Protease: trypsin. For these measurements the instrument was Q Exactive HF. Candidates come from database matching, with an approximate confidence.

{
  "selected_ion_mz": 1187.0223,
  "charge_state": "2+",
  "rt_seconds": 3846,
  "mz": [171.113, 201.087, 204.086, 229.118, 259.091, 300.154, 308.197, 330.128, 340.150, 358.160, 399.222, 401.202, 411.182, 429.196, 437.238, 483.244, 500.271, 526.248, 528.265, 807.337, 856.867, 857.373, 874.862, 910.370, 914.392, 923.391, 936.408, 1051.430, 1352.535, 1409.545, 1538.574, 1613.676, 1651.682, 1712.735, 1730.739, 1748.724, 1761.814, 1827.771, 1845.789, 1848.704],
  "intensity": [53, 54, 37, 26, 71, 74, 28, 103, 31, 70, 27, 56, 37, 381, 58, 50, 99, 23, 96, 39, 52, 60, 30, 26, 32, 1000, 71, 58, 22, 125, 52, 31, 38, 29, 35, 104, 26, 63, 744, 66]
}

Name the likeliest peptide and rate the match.
  VAEEVPPLEGGEDDASRMEEVD 99%

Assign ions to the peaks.
936.408: y8; 1051.430: y9; 1352.535: y12; 1409.545: y13; 1538.574: y14; 1651.682: y15; 1748.724: y16; 874.862: y16++; 1845.789: y17; 923.391: y17++; 171.113: b2; 300.154: b3; 429.196: b4; 528.265: b5; 1827.771: y17-H2O; 914.392: y17-H2O++; 411.182: b4-H2O; 401.202: a4; 500.271: a5; 201.087: int(AE); 229.118: int(EV); 259.091: int(EE); 308.197: int(PPL); 330.128: int(AEE); 340.150: int(EEV-H2O); 358.160: int(EEV); 437.238: int(PPLE)

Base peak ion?
m/z 923.391 is assigned as y17++, that is, the last 17 residues (PPLEGGEDDASRMEEVD), charge 2+.

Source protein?
Heat shock protein 83 (A0A7M7GKI1), residues 702 to 723.

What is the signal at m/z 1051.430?
m/z 1051.430 is assigned as y9, that is, the last 9 residues (DASRMEEVD), charge 1+.

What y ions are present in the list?
y8, y9, y12, y13, y14, y15, y16 and y17.